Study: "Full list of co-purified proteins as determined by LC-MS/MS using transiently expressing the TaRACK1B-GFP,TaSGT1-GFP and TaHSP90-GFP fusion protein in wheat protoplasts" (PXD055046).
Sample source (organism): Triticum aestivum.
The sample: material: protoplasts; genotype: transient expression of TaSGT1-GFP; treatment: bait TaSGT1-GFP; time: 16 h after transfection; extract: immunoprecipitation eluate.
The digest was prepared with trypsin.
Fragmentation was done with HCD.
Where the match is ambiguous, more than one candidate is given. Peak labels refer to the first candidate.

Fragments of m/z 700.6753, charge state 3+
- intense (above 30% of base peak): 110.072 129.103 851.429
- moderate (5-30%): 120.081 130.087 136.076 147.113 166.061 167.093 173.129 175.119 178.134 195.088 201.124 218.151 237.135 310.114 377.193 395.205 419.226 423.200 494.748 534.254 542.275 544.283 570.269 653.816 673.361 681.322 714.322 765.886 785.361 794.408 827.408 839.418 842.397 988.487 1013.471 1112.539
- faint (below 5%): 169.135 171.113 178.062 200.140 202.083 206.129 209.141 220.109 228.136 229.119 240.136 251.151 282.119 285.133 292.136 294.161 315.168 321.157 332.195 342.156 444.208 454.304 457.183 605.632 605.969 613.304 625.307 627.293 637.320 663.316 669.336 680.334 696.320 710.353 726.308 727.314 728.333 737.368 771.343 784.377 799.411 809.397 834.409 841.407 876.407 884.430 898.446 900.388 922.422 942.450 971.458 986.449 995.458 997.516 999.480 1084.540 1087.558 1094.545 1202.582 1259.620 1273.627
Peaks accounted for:
imm. H: 110.072
y(8): 851.429
y(1)-H2O: 129.103
y(9)^2: 494.748
y(1): 147.113
b(10): 1013.471
a(4): 395.205
internal GH: 195.088
b(4): 423.200
y(9): 988.487
y(1)-NH3: 130.087
y(4): 419.226
b(5): 570.269
y(6): 681.322
b(11): 1112.539
imm. F: 120.081
y(2): 218.151
internal GH-CO: 167.093
a(5): 542.275
y(10)^2: 544.283
b(8): 827.408
y(15)^2: 765.886
y(16)^2: 839.418
internal VH: 237.135
y(7): 794.408
b(7): 714.322
b(13)^2: 653.816
y(5): 534.254
internal DGH: 310.114
a(2): 201.124
internal GHF: 342.156
y(8)-NH3: 834.409
b(12)^2: 625.307
b(8)-H2O: 809.397
b(10)-H2O: 995.458
b(6): 627.293
y(11): 1202.582
b(9): 898.446
y(2)-H2O: 200.140
b(16)^2: 841.407
a(8): 799.411
a(11): 1084.540
y(10): 1087.558
b(14)^2: 710.353
y(17)^3 iso1: 605.969
y(3): 332.195
y(12): 1273.627
b(2): 229.119
y(6)-H2O: 663.316
internal SN: 202.083
y(9)-NH3: 971.458
internal VH-CO: 209.141
y(14)^2: 737.368
y(3)-NH3: 315.168
y(17)^3: 605.632
y(12)^2: 637.320
internal DGHF: 457.183
internal GL: 171.113
Putative IDs: {"LDGHFGSLADVHGLFDSNAK": "very high"}
Formula: C93H138N26O30
Mass error: -1.5 ppm
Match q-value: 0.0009